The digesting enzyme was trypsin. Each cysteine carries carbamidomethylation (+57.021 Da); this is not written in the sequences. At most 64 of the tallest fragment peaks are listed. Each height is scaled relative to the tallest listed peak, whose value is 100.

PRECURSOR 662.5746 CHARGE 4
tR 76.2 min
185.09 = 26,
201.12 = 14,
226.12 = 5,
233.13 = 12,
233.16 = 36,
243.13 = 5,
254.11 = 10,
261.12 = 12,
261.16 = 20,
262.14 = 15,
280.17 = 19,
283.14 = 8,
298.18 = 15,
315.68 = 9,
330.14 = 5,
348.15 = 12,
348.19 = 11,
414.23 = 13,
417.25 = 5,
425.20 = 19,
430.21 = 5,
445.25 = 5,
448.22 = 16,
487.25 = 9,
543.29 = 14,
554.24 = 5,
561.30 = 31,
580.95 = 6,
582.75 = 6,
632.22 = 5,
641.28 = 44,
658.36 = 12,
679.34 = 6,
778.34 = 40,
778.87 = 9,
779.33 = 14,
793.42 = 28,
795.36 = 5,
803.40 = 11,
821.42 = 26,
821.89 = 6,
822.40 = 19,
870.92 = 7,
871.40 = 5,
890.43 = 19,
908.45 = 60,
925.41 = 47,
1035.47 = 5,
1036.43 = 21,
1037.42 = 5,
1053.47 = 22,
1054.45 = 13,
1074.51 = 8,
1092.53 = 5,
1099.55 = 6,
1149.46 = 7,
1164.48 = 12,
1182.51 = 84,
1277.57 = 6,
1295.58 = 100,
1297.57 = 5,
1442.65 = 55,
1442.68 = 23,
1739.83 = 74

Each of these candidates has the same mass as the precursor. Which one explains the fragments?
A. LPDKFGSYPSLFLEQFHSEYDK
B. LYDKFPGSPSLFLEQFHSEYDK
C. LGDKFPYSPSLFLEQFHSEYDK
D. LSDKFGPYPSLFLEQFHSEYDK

Answer: C
b and y ions matched: 15 for A, 15 for B, 18 for C and 15 for D.

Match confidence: 99%
Ions assigned:
1295.58,y10
1182.51,y9
1739.83,y14
908.45,b8
1442.65,y11
925.41,y7
641.28,y5
778.34,y6
233.16,internal-LF-CO
561.30,b5
793.42,a7
821.42,b7
1053.47,y8
1036.43,y8-NH3
261.16,internal-LF
425.20,y3
890.43,b8-H2O
280.17,internal-PSL-H2O
448.22,internal-GDKF
298.18,internal-PSL
262.14,y2
201.12,internal-SL
543.29,b5-H2O
414.23,b4
261.12,internal-PY
348.15,internal-PYS
658.36,b6
233.13,internal-PY-CO
1164.48,y9-H2O
803.40,b7-H2O
348.19,internal-SLF
1074.51,b10-H2O
582.75,y9-H2O^2
821.89,y13^2
1277.57,y10-H2O
445.25,internal-PSLF
1035.47,y8-H2O
330.14,internal-PYS-H2O
1092.53,b10
554.24,y4
243.13,internal-LE